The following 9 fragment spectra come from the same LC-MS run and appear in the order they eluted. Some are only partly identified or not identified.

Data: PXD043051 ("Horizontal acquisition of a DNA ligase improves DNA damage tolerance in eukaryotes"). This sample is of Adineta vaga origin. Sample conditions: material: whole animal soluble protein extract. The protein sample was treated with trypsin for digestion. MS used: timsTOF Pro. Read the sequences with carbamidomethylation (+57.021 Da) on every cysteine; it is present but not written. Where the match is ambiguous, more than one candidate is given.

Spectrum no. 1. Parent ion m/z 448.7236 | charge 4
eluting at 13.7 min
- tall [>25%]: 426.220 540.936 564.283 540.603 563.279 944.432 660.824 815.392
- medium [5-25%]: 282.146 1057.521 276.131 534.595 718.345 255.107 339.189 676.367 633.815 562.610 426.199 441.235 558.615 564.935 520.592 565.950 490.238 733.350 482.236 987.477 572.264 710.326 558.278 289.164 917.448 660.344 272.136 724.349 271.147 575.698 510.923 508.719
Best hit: TAALDRETEELHHNR
Assignment confidence: high, 99%
Monoisotopic mass: 1790.8660 Da
Backbone bonds with an ion: 9 of 14
Precursor neutral mass: 1790.865 Da
Fragment annotation: 289.164: y2+, 426.220: y3+, 563.279: y4+, 282.146: y4++, 676.367: y5+, 660.824: y10++, 718.345: y11++, 540.603: y13+++, 564.283: y14+++, 987.477: b9+, 272.136: y2-NH3+, 540.936: y13+++ isotope

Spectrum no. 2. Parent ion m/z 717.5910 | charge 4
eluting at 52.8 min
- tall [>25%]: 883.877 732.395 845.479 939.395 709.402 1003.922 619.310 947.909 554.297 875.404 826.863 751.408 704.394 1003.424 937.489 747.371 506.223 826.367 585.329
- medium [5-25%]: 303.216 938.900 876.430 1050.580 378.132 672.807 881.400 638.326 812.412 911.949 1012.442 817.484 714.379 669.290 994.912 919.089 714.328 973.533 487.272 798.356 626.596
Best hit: IIKDDFLQQN[+0.9840]GYSSHDKYCPFYK
Assignment confidence: fairly high, 85%
Competing matches: none of these - very low, 15%
Monoisotopic mass: 2866.3272 Da
Backbone bonds with an ion: 9 of 22
Precursor neutral mass: 2866.335 Da
Fragment annotation: 554.297: y4+, 714.328: y5+, 672.807: y10++, 826.367: y13++, 883.877: y14++, 947.909: y15++, 585.329: b5+, 732.395: b6+, 845.479: b7+, 973.533: b8+, 487.272: b8++, 938.900: y15-H2O++, 939.395: y15-NH3++, 1003.424: y16-NH3++, 714.379: b6-H2O+, 704.394: a6+, 817.484: a7+, 378.132: int(DDF), 506.223: int(KDDF), 826.863: y13++ isotope, 1003.922: y16-NH3++ isotope

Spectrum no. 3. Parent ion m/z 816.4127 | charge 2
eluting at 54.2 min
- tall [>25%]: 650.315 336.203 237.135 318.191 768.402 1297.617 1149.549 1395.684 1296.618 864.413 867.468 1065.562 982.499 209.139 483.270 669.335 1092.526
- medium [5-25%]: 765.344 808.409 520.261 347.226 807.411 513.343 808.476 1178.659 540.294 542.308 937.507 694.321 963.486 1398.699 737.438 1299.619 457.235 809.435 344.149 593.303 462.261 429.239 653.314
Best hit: HVVFGEVVDGMDTVK
Assignment confidence: medium, 75%
Competing matches: none of these - very low, 25%
Precursor neutral mass: 1630.811 Da
Fragment annotation: 347.226: y3+, 462.261: y4+, 593.303: y5+, 650.315: y6+, 765.344: y7+, 864.413: y8+, 963.486: y9+, 1092.526: y10+, 1149.549: y11+, 1296.618: y12+, 1395.684: y13+, 237.135: b2+, 336.203: b3+, 483.270: b4+, 540.294: b5+, 669.335: b6+, 768.402: b7+, 867.468: b8+, 982.499: b9+, 520.261: b10++, 318.191: b3-H2O+, 209.139: a2+, 807.411: parent-H2O++, 1297.617: y12+ isotope

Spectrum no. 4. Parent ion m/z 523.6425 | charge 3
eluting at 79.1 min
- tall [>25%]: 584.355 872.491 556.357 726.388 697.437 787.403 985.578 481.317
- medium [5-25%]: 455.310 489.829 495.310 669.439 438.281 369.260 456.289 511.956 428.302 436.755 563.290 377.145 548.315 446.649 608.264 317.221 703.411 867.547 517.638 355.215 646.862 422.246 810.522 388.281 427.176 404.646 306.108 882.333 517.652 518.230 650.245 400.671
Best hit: RIVSQLLT[-18.0106]LMDGLK
Assignment confidence: fairly high, 85%
Competing matches: none of these - very low, 15%
Monoisotopic mass: 1567.9120 Da
Backbone bonds with an ion: 7 of 13
Precursor neutral mass: 1567.906 Da
Fragment annotation: 317.221: y3+, 563.290: y5+, 872.491: y8+, 436.755: y8++, 985.578: y9+, 369.260: b3+, 456.289: b4+, 584.355: b5+, 697.437: b6+, 810.522: b7+, 548.315: y10-H2O++, 438.281: b4-H2O+, 495.310: b9-NH3++, 646.862: b12-NH3++, 428.302: a4+, 556.357: a5+, 669.439: a6+, 517.638: parent-H2O+++

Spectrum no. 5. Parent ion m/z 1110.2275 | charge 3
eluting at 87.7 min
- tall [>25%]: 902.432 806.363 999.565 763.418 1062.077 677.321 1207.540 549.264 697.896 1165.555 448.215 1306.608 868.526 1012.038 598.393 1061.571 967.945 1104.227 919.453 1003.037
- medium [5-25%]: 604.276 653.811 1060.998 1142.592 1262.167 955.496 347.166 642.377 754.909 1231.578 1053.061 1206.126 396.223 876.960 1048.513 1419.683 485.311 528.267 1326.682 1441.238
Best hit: KAALTIGNVMPLGQMP[+15.9949]E[+14.0157]GTIVCQIEQATGDR
Assignment confidence: very low, 35%
Competing matches: none of these - medium, 65%
Precursor neutral mass: 3327.661 Da
Fragment annotation: 347.166: y3+, 448.215: y4+, 902.432: y16++, 967.945: y17++, 1165.555: y21++, 485.311: b5+, 598.393: b6+, 868.526: b9+, 999.565: b10+, 697.896: b14++, 763.418: b15++, 1441.238: b27++, 754.909: b15-NH3++, 1104.227: parent-H2O+++, 396.223: int(PLGQ), 528.267: int(P[+15.9949]E[+14.0157]GTI)

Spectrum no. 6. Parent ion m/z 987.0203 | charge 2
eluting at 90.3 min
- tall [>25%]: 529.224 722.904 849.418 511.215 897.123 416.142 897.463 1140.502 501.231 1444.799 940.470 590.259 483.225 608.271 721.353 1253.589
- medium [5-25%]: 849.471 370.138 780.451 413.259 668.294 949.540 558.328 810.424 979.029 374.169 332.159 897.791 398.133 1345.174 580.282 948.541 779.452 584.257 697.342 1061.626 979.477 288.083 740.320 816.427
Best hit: GAGN[+0.9840]DIPGGATLVFDVELVK
Assignment confidence: fairly high, 85%
Competing matches: none of these - very low, 15%
Monoisotopic mass: 1972.0153 Da
Backbone bonds with an ion: 6 of 19
Source protein: peptidylprolyl isomerase (EDS130_LOCUS40470, A0A815QPG6)
Precursor neutral mass: 1972.026 Da
Fragment annotation: 849.471: y7+, 948.541: y8+, 1061.626: y9+, 1444.799: y14+, 722.904: y14++, 779.452: y15++, 416.142: b5+, 529.224: b6+, 740.320: b9+, 398.133: b5-H2O+, 511.215: b6-H2O+, 608.271: b7-H2O+, 501.231: a6+, 288.083: int(GN[+0.9840]D)

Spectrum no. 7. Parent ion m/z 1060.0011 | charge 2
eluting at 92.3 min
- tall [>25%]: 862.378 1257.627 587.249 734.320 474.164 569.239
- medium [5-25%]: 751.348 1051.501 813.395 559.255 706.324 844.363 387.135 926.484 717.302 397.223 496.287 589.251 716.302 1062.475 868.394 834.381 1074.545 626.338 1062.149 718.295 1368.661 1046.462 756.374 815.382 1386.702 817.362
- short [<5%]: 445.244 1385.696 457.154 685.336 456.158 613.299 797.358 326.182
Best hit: CPESLFQPSFLGMEVAGIH
Assignment confidence: high, 99%
Monoisotopic mass: 2117.9914 Da
Backbone bonds with an ion: 12 of 18
Precursor neutral mass: 2117.988 Da
Fragment annotation: 326.182: y3+, 397.223: y4+, 496.287: y5+, 756.374: y7+, 813.395: y8+, 926.484: y9+, 1257.627: y12+, 1385.696: y13+, 387.135: b3+, 474.164: b4+, 587.249: b5+, 734.320: b6+, 862.378: b7+, 1046.462: b9+, 1368.661: y13-NH3+, 456.158: b4-H2O+, 569.239: b5-H2O+, 716.302: b6-H2O+, 844.363: b7-H2O+, 559.255: a5+, 706.324: a6+, 834.381: a7+, 1051.501: parent-NH3++, 445.244: int(PSFL), 1386.702: y13+ isotope

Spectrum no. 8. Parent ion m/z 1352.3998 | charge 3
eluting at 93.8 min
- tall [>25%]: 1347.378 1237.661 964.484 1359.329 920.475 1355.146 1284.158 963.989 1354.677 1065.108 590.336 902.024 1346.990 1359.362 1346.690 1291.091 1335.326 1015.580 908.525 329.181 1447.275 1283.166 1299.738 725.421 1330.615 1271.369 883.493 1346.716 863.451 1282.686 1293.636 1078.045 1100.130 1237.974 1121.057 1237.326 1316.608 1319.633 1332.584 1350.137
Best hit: no reliable match
Precursor neutral mass: 4054.178 Da

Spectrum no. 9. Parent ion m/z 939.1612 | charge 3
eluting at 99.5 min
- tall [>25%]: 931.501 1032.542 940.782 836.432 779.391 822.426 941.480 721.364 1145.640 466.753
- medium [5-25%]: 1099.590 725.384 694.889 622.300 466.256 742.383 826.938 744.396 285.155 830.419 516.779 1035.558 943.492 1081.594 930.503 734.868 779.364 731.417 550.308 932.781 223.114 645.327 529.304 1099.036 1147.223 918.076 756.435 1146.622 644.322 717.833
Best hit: no confident match
Precursor neutral mass: 2814.462 Da